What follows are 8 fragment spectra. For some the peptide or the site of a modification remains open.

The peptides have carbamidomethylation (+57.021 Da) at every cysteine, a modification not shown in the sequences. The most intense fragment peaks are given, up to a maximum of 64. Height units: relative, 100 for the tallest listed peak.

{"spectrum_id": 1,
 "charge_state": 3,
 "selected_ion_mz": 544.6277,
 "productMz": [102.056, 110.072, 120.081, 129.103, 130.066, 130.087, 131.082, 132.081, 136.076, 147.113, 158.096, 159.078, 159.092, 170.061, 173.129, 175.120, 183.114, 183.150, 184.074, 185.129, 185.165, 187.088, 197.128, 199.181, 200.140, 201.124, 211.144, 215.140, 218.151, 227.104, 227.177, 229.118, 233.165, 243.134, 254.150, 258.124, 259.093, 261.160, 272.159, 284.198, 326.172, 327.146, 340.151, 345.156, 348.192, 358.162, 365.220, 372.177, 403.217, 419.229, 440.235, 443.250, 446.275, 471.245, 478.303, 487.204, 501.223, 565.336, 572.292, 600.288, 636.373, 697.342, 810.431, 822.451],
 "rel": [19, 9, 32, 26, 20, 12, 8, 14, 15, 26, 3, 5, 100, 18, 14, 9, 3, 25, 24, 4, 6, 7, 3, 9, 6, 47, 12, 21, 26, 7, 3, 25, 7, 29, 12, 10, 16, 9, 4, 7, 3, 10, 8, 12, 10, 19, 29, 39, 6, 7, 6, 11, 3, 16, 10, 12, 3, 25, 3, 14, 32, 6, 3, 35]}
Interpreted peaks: no assignments
Candidate peptides: no reliable match
Observed mass: 1630.861 Da

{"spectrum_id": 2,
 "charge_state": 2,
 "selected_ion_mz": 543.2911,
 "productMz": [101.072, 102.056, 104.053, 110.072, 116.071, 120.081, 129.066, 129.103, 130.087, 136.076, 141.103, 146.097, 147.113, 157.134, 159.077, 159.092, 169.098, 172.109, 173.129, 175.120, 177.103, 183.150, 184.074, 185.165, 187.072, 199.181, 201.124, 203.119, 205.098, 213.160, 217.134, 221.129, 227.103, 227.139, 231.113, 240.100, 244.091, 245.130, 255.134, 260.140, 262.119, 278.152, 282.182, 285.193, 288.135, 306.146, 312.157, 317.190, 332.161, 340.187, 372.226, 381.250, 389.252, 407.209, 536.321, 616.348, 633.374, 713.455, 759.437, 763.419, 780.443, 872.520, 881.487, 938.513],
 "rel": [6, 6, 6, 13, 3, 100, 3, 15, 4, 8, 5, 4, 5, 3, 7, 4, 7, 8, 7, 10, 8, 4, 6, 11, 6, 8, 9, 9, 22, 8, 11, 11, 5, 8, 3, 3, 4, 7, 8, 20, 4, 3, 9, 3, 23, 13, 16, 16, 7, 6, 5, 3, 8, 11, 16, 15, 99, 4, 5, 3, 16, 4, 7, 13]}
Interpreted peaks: y3 (389.252), y4 (536.321), y5 (633.374), y5²⁺ (317.190), y6 (780.443), y7 (881.487), y8 (938.513), b2 (205.098), b3 (306.146), y1-NH3 (172.109), y2-NH3 (285.193), y3-NH3 (372.226), y5-NH3 (616.348), y6-NH3 (763.419), b3-H2O (288.135), a2 (177.103), a3 (278.152), internal-GT (159.077), internal-SL-CO (173.129), internal-SL (201.124), internal-FP-CO (217.134), internal-FP (245.130), internal-PFS (332.161), Imm-F (120.081)
Candidate peptides:
1. FGTFPFSLR(+14.02) (0.80)
2. anything else (0.20)
Observed mass: 1084.568 Da

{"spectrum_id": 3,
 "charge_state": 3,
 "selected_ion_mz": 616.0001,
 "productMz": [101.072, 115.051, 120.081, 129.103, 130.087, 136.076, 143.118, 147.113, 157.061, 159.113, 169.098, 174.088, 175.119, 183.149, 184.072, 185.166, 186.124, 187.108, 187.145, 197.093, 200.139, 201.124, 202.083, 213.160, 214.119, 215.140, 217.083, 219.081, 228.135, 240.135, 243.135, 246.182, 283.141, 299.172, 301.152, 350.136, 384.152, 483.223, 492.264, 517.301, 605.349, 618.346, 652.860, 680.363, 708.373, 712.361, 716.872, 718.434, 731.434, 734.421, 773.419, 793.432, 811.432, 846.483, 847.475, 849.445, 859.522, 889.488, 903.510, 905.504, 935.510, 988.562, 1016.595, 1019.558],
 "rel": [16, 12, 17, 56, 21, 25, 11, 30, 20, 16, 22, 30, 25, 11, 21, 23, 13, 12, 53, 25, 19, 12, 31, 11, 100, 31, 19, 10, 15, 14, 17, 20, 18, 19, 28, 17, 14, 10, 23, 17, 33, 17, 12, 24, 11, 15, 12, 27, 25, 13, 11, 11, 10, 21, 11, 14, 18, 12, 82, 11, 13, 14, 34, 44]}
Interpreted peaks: y1 (147.113), y2 (246.182), y5 (618.346), y6 (731.434), y7 (859.522), y8 (988.562), y12²⁺ (716.872), y13²⁺ (773.419), b2 (202.083), b3 (301.152), y1-H2O (129.103), y1-NH3 (130.087), y12-NH3²⁺ (708.373), b2-H2O (184.072), b3-H2O (283.141), a2 (174.088), Imm-Q (101.072)
Candidate peptides:
1. NSVLESEVEKLE(+14.02)TQVK (0.85)
2. anything else (0.15)
Mods: methylation on E12
Species: Neurospora crassa
Observed mass: 1844.978 Da
Residues whose order the peaks leave open: N1-S2, E5-V8, E12-Q14

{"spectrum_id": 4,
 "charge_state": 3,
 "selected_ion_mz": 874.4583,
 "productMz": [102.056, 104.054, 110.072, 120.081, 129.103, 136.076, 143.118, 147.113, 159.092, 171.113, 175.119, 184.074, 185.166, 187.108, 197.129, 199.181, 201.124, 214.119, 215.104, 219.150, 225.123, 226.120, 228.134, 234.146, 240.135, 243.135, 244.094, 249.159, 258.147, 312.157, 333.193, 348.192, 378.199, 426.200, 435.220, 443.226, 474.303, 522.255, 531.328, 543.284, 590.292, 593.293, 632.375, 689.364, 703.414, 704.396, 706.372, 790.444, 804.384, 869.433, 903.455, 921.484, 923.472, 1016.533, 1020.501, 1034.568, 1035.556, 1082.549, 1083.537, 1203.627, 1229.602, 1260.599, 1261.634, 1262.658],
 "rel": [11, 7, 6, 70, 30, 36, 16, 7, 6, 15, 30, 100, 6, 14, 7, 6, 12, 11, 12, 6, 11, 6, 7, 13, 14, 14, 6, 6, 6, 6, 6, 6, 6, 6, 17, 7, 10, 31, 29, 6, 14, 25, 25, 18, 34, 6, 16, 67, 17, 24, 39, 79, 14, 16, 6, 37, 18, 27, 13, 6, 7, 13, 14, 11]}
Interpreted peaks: y1 (175.119), y4 (474.303), y5 (531.328), y6 (632.375), y7 (703.414), y8 (790.444), y9 (921.484), y10 (1034.568), b4 (443.226), b5 (590.292), b6 (689.364), b7 (804.384), b8 (903.455), b9 (1016.533), b11 (1260.599), b2-NH3 (226.120), b4-NH3 (426.200), internal-SV (187.108), internal-VN (214.119), internal-VD (215.104), internal-IE-H2O (225.123), internal-NL (228.134), internal-IE (243.135), internal-NE (244.094), Imm-E (102.056), Imm-M (104.054), Imm-F (120.081)
Candidate peptides:
1. KNEAFVDVIEDVNLLMSATGSVLR picked at isotope +1 (0.60)
2. KNEAFVDVIEDVN(+0.98)LLMSATGSVLR (0.40)
Species: Neurospora crassa
Observed mass: 2620.353 Da (M+1 peak)

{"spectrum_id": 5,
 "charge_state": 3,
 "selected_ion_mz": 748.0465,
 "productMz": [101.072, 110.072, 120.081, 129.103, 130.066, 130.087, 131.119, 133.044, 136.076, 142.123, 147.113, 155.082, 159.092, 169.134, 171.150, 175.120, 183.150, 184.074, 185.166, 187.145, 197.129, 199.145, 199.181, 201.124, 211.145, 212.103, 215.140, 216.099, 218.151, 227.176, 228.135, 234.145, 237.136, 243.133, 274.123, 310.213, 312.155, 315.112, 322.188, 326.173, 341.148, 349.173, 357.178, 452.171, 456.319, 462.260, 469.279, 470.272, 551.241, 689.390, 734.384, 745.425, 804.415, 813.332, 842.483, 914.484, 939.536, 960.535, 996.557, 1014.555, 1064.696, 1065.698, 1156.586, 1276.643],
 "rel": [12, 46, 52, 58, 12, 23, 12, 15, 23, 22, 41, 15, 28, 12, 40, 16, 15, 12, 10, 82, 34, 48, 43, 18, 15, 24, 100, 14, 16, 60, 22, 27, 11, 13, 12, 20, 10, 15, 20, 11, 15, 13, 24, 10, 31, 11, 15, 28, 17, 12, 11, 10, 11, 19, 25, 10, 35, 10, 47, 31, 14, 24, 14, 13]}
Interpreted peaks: y1 (147.113), y2 (234.145), y3 (349.173), y4 (462.260), y6 (689.390), y7 (804.415), y9 (1014.555), y11 (1276.643), b2 (215.140), y1-H2O (129.103), y1-NH3 (130.087), b2-H2O (197.129), b3-H2O (310.213), a2 (187.145), internal-PGC (315.112), internal-DPL (326.173), internal-QLD (357.178), internal-PGCH (452.171), internal-PGCHV (551.241), Imm-Q (101.072), Imm-H (110.072), Imm-F (120.081), Imm-C(cam) (133.044)
Candidate peptides:
1. ITISPGCHVFDPLDVQLDSK picked at isotope +1 (0.90)
Mods: only the fixed ones
Species: Neurospora crassa
Observed mass: 2241.118 Da (M+1 peak)
Residues whose order the peaks leave open: I1-T2, I3-V9, F10-D11, P12-L13, V15-Q16

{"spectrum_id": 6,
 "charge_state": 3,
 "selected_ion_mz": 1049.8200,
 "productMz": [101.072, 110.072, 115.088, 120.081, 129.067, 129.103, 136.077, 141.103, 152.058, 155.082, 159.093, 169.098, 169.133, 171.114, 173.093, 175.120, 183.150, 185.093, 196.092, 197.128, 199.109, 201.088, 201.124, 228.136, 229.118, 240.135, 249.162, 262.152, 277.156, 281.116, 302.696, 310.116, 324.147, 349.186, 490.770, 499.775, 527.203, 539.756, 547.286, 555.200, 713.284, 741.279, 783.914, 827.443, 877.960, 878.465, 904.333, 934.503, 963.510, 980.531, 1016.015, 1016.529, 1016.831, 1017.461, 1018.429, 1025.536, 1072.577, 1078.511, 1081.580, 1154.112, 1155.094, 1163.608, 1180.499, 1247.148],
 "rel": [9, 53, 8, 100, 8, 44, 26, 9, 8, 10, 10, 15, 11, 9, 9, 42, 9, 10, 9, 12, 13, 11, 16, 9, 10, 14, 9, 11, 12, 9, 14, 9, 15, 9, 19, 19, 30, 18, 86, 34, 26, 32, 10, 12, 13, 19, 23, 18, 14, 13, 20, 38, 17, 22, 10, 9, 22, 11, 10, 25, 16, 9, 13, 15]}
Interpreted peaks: y1 (175.120), y2 (262.152), y3 (349.186), y5 (547.286), y9 (1078.511), y9²⁺ (539.756), b5 (555.200), b6 (741.279), b7 (904.333), b9 (1180.499), y9-H3PO4 (980.531), y9-H3PO4²⁺ (490.770), y10-H3PO4 (1081.580), y15-H3PO4²⁺ (783.914), y16-H3PO4²⁺ (827.443), y17-H3PO4²⁺ (877.960), y18-H3PO4²⁺ (934.503), y20-H3PO4²⁺ (1072.577), y21-H3PO4²⁺ (1154.112), y22-H3PO4²⁺ (1247.148), a5 (527.203), a6 (713.284), internal-PT-CO (171.114), internal-SP (185.093), internal-PT (199.109), internal-SL (201.124), internal-YL-CO (249.162), internal-YL (277.156), internal-GDH (310.116), internal-HW (324.147), Imm-H (110.072), Imm-Y (136.077), Imm-W (159.093), y17-H3PO4²⁺+i (878.465)
Candidate peptides:
1. MNGDHWYLYITSPTSSLTPPRT(+79.97)PTSSR picked at isotope +2 (0.98)
Mods: phosphorylation on T22
Species: Neurospora crassa
Observed mass: 3146.438 Da (M+2 peak)
Residues whose order the peaks leave open: M1-H5, L8-Y9, I10-T18, P19-T22, P23-T24

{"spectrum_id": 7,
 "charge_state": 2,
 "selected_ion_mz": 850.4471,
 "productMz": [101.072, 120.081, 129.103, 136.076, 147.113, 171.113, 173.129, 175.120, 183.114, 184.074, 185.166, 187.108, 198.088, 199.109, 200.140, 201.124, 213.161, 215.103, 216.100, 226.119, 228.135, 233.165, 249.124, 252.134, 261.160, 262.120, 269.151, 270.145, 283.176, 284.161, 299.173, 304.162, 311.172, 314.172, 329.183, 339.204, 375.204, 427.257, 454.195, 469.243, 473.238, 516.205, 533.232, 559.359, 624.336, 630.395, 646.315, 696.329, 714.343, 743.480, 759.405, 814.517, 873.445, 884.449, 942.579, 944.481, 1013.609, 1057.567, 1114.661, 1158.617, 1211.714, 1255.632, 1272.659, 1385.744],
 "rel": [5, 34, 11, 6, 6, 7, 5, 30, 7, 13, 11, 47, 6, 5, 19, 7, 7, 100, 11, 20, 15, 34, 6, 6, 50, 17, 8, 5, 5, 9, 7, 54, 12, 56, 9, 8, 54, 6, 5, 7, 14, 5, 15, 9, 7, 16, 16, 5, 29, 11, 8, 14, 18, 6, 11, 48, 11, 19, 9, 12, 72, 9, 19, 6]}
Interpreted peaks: y1 (175.120), y2 (304.162), y4 (533.232), y5 (646.315), y6 (759.405), y7 (873.445), y8 (944.481), y9 (1057.567), y10 (1158.617), y11 (1272.659), y12 (1385.744), b2 (215.103), b3 (314.172), b4 (427.257), y4-NH3 (516.205), y11-NH3 (1255.632), b6-H2O (624.336), a2 (187.108), internal-VI-CO (185.166), internal-NT-H2O (198.088), internal-IN-CO (200.140), internal-VI (213.161), internal-NT (216.100), internal-IN (228.135), internal-IAN (299.173), internal-INT-H2O (311.172), internal-INT (329.183)
Candidate peptides:
1. DVVINTIANLINDER picked at isotope +1 (0.90)
Mods: none
Species: Neurospora crassa
Observed mass: 1698.880 Da (M+1 peak)
Residues whose order the peaks leave open: D1-V2, N12-D13

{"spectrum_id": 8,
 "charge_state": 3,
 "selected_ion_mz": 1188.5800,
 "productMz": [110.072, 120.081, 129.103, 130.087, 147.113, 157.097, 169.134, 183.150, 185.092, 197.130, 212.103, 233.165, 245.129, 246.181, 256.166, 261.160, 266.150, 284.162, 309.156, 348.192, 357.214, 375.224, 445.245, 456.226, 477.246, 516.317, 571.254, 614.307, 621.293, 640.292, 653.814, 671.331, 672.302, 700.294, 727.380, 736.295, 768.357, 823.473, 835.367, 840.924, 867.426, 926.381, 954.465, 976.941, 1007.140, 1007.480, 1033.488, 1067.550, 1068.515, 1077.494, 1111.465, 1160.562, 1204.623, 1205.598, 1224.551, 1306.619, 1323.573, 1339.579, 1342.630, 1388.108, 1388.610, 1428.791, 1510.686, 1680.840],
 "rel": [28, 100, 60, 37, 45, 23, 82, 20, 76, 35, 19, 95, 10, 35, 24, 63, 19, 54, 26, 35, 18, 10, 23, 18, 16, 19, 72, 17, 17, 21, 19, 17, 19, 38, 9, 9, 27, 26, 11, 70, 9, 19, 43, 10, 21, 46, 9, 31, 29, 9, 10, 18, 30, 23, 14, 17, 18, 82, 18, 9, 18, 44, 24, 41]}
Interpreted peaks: y1 (147.113), y2 (246.181), y3 (375.224), y5 (621.293), y6 (768.357), y7 (867.426), y8 (954.465), y9 (1067.550), y11²⁺ (671.331), y14 (1680.840), y14²⁺ (840.924), y20²⁺ (1160.562), b2 (261.160), b3 (348.192), b4 (445.245), y1-H2O (129.103), y1-NH3 (130.087), y3-H2O (357.214), a2 (233.165), internal-SP-CO (157.097), internal-PV-CO (169.134), internal-SP (185.092), internal-PV (197.130), internal-PN (212.103), internal-SPV-H2O (266.150), internal-SPV (284.162), internal-PPN (309.156), internal-PPNF (456.226), internal-PIEH (477.246), internal-PPNFD (571.254), internal-PIEHH (614.307), internal-PEANID (640.292), internal-PPNFDE (700.294), Imm-H (110.072), Imm-F (120.081)
Candidate peptides:
1. FISPVPPNFDEPEANIDPIEHHLSVFMDEVK picked at isotope +1 (0.80)
2. FISPVPPN(+0.98)FDEPEANIDPIEHHLSVFMDEVK (0.15)
Species: Neurospora crassa
Observed mass: 3562.718 Da (M+1 peak)

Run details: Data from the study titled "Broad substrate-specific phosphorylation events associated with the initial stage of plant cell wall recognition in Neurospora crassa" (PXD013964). The sample was obtained from Neurospora crassa. Enzyme: trypsin. Tandem mass spectra were obtained on Q Exactive.